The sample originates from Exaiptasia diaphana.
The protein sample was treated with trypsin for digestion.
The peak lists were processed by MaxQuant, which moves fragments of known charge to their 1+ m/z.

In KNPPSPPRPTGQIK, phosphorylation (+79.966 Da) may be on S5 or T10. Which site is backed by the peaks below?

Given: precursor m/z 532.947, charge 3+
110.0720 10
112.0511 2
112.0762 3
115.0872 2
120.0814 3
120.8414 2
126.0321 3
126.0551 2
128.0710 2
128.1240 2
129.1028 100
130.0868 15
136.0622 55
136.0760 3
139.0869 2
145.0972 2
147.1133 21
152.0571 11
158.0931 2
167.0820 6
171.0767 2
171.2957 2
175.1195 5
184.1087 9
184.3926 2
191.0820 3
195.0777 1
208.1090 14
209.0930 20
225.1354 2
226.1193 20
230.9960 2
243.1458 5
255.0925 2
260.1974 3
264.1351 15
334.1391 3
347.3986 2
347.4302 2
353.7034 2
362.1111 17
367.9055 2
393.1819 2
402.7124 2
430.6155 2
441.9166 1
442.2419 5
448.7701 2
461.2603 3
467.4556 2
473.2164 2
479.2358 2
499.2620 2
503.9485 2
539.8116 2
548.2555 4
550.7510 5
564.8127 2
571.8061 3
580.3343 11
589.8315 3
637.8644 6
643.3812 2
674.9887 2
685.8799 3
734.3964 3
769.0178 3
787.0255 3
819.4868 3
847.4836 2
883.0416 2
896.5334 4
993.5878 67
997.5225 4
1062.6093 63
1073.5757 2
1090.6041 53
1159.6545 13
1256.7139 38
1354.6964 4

With the modification on S5 there is a fit to y6 at 643.3812, y8 at 896.5334 and y9 at 993.5878; with it on T10 there is not. Site assignment: S5 (KNPPS[Phospho]PPRPTGQIK).

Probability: 99%
Fragment matches: {"y1-H2O": 129.1028, "y9": 993.5878, "y10-H3PO4": 1062.6093, "y12-H3PO4": 1256.7139, "y1": 147.1133, "b2-NH3": 226.1193, "PPS[Phospho] internal": 362.1111, "y1-NH3": 130.0868, "y11-H3PO4": 1159.6545, "y11-H3PO4²⁺": 580.3343, "b2": 243.1458, "y8": 896.5334, "y12": 1354.6964, "y2": 260.1974, "y13-H3PO4²⁺": 685.8799, "y6": 643.3812, "y8²⁺": 448.7701, "b2-H2O": 225.1354}